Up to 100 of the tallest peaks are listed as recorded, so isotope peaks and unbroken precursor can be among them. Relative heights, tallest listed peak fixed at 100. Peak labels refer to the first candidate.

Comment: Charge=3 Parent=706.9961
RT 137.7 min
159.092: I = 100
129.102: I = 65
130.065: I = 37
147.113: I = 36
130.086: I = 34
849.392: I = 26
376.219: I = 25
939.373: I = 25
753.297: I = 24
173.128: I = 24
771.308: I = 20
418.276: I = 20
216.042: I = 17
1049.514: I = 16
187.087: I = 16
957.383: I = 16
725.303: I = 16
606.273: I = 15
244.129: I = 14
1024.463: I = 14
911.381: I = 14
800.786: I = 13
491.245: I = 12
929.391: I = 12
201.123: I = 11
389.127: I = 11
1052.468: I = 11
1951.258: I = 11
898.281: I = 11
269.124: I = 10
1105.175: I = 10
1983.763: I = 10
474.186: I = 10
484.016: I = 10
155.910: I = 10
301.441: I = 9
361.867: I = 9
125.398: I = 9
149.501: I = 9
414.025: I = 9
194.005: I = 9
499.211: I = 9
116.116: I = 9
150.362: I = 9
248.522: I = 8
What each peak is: [(159.092, "W immonium"), (129.102, "y1-H2O"), (147.113, "y1"), (130.086, "y1-NH3"), (849.392, "y8"), (376.219, "y4"), (939.373, "b6-H2O"), (753.297, "b5-H2O"), (771.308, "b5"), (216.042, "Y(ph) immonium"), (1049.514, "y10"), (957.383, "b6"), (606.273, "y6"), (244.129, "DK internal"), (491.245, "y5"), (929.391, "a6"), (201.123, "y2-NH3"), (389.127, "DDTG internal"), (1052.468, "b7-H2O"), (269.124, "b2-NH3"), (474.186, "DKDD internal")]
Best match: ERLY(+79.97)EWISIDKDDTGAK, 99%
Molecular formula: C90H140N23O34P; Precursor error: -0.3 ppm; Matched intensity: 63%; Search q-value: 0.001; Protein's organism: Mus musculus

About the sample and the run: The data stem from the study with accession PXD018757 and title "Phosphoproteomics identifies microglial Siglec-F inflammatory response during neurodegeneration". The biological source of the sample is Mus musculus. Recorded for this sample: method: TMT labelled, phosphopeptide enrichment, LC-MS/MS; extract: phosphotyrosine enrichment. The protein sample was treated with trypsin for digestion. Acquired with HCD fragmentation.